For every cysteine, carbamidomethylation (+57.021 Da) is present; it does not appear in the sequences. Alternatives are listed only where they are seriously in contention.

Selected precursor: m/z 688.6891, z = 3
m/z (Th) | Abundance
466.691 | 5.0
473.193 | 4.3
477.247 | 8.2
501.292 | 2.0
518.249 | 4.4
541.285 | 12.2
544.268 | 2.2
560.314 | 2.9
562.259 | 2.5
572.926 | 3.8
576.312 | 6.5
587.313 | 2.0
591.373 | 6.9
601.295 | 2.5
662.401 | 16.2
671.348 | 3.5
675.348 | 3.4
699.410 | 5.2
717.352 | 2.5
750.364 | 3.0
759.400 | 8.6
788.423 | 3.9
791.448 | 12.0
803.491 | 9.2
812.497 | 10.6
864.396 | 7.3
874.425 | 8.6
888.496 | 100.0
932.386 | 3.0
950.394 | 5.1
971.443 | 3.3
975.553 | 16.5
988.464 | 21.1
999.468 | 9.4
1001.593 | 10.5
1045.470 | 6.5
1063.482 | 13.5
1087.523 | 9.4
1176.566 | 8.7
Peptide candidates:
  AQKGESM(ox)DSLLPEAFAVVR - 90%
Calculated monoisotopic mass: 2063.0357 Da | Precursor mass error: +4.7 ppm | Share of listed intensity explained: 52% | Cleavages seen: 7 of 18 | Precursor neutral mass: 2063.045 Da | Order not fixed by the main ion series: A1-S6, M7-S9, F15-R19
Fragment matches:
  591.373 y5
  662.401 y6
  791.448 y7
  888.496 y8
  1001.593 y9
  501.292 y9++
  601.295 b6
  950.394 b9
  1063.482 b10
  1176.566 b11
  932.386 b9-H2O
  466.691 b9-H2O++
  1045.470 b10-H2O
Likely also present: KLASLADLYVNDAFGTAHR, 3+, precursor 688.03. Ions: y5 541.285, b7 699.410, y7 759.400, b8 812.497, y8 874.425, b9 975.553, y9 988.464

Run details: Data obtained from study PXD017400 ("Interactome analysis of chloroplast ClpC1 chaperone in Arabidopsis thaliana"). Organism(s): Arabidopsis thaliana. Sample conditions: material: rosette leaf, StrepTactin affinity eluate. The digestion used trypsin. Instrument | Q Exactive.